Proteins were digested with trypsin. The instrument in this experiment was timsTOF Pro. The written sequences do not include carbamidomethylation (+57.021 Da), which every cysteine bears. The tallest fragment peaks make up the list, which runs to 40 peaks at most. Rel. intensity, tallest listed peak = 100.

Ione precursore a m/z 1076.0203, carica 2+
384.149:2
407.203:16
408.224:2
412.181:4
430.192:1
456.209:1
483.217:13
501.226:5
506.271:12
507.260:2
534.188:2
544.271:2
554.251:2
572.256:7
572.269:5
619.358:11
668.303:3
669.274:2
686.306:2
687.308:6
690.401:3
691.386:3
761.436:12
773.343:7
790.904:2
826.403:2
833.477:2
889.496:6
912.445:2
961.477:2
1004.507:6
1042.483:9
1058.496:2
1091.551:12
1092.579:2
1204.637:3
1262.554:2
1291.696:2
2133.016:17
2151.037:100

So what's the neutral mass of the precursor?
It is 2150.026 Da, since (m/z − 1.00728) × 2 gives that value.

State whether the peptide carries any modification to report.
Modifications to report: none.

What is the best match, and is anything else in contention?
{"DGGVTAANSSSISDGAAALVMTR": "very strong, 99%"}

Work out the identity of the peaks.
407.203 -> y3 | 412.181 -> b5-H2O | 430.192 -> b5 | 483.217 -> b6-H2O | 501.226 -> b6 | 506.271 -> y4 | 544.271 -> a7 | 554.251 -> b7-H2O | 572.269 -> b7 | 619.358 -> y5 | 668.303 -> b8-H2O | 669.274 -> b8-NH3 | 686.306 -> b8 | 690.401 -> y6 | 761.436 -> y7 | 773.343 -> b9 | 889.496 -> y9 | 961.477 -> y20++ | 1004.507 -> y10 | 1042.483 -> b12-H2O | 1091.551 -> y11 | 1204.637 -> y12 | 1262.554 -> b14 | 2151.037 -> parent

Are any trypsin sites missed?
No missed cleavages.

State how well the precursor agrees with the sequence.
Error in ppm: -0.6 (calculated m/z 1076.0210).